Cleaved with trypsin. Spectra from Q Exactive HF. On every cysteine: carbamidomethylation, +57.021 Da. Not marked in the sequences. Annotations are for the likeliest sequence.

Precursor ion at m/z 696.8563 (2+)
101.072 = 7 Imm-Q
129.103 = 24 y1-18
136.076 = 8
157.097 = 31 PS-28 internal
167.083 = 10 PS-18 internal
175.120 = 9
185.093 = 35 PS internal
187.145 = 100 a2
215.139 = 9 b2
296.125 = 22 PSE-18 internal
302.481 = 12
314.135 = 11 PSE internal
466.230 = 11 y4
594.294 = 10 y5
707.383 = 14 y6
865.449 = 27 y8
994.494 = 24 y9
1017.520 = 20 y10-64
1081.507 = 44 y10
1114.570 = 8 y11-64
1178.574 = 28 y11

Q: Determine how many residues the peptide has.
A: A total of 13 residues.

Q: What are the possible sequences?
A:
  TIPSESALQTM(+15.99)AK [firm, 99%]

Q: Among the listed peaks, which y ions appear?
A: y4, y5, y6, y8, y9, y10 and y11.